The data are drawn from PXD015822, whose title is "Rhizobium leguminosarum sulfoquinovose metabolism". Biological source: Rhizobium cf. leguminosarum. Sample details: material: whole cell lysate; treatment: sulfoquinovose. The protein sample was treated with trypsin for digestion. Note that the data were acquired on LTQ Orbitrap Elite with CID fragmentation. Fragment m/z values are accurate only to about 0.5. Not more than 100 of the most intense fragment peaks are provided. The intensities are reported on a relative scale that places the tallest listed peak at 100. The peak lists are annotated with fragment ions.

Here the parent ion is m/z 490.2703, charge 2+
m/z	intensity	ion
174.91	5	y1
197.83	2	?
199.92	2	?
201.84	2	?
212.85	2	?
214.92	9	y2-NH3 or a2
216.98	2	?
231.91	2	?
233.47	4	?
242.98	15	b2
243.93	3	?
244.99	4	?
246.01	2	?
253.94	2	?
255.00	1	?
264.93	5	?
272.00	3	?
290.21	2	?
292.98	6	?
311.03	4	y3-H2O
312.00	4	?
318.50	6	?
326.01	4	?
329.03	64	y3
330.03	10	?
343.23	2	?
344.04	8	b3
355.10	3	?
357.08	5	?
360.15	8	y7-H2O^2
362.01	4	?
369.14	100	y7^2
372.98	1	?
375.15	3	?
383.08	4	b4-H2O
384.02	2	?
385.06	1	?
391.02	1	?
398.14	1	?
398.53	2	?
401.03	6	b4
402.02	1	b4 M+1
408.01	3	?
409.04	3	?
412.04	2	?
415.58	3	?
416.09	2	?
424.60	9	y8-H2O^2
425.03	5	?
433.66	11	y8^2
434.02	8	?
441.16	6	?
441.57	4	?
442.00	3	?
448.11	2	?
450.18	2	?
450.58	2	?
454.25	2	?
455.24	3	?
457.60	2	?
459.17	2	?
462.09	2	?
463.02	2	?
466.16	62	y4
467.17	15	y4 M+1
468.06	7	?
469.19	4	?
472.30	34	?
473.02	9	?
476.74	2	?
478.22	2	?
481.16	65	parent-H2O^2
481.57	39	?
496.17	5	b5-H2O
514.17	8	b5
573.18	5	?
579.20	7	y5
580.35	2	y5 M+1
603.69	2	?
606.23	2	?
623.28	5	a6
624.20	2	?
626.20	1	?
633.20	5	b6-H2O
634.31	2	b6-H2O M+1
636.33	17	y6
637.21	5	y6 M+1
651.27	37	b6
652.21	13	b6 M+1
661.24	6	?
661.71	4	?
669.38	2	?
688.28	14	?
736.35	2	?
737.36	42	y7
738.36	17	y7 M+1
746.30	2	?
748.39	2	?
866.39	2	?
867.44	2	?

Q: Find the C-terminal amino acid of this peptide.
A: Arginine (R)

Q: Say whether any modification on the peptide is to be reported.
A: No, none to report.

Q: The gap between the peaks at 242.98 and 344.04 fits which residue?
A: The residue mass of threonine (T) is 101.05, which matches the gap of 101.06.

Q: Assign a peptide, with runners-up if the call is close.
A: LETGIHPGR
Reliability: near certain
Alternatives: none

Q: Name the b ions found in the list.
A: b2, b3, b4, b5 and b6.

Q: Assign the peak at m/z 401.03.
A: The ion at m/z 401.03 is b4, corresponding to the first 4 residues (LETG), charge 1+.

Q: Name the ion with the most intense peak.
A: Ion y7^2 is the peak at m/z 369.14: the last 7 residues (TGIHPGR), charge 2+.